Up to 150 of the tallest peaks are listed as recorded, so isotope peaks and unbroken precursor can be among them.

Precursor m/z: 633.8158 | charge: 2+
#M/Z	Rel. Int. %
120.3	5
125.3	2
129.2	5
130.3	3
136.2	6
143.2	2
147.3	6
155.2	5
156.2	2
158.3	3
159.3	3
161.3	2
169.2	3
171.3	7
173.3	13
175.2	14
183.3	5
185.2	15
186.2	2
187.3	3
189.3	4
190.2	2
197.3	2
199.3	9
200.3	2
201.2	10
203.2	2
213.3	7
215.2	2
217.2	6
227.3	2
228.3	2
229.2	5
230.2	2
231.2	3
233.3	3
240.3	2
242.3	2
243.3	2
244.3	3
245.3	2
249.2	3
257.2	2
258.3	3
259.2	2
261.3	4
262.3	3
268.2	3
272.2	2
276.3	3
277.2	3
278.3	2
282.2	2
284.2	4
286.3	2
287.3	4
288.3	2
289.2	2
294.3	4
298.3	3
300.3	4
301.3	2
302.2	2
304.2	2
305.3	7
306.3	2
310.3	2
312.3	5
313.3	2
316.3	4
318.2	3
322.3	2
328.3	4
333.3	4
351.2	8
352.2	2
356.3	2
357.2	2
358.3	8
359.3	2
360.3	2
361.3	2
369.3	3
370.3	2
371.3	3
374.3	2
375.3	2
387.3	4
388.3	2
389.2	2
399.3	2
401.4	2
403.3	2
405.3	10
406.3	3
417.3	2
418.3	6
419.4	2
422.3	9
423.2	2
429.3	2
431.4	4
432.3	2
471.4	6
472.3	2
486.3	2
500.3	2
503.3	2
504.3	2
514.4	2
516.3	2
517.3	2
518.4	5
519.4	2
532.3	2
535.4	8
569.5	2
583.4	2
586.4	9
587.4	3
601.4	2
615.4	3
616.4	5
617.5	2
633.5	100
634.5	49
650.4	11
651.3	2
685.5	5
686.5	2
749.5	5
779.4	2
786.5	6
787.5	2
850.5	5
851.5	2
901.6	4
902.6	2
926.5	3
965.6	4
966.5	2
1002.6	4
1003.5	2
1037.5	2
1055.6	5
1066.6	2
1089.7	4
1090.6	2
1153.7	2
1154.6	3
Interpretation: LSTDTVDIAGM(+15.99)K, probability 99%
Modified residues: oxidation on M11
Precursor error: -0.2 ppm
Matched intensity: 19%
Bond coverage: 11 of 11
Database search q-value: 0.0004
Source protein: Lysosomal aspartic protease (409341, A0A7M7R743)
Protein positions: 137-148
Cleavage: one end was not made by the enzyme
Marked peaks: 129.2 y1-H2O | 147.3 y1 | 173.3 a2 | 201.2 b2 | 276.3 y2-H2O | 277.2 y2-NH3 | 284.2 b3-H2O | 294.3 y2 | 302.2 b3 | 351.2 y3 | 352.2 y3 M+1 | 389.2 a4 | 399.3 b4-H2O | 417.3 b4 | 422.3 y4 | 423.2 y4 M+1 | 500.3 b5-H2O | 518.4 b5 | 519.4 b5 M+1 | 535.4 y5 | 650.4 y6 | 651.3 y6 M+1 | 749.5 y7 | 850.5 y8 | 851.5 y8 M+1 | 965.6 y9 | 966.5 y9 M+1 | 1066.6 y10 | 1153.7 y11

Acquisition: The sample was prepared from Apis mellifera. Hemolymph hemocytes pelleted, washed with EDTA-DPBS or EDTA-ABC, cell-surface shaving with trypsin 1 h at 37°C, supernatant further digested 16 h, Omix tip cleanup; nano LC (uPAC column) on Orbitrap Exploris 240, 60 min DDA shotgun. Recorded for this sample: material: hemocytes; extract: cell-surface tryptic shaving peptides. Proteins were digested with trypsin. Instrument: Orbitrap Exploris 240 (fragmentation by HCD). Fragment masses are of low resolution, good to about 0.5 m/z.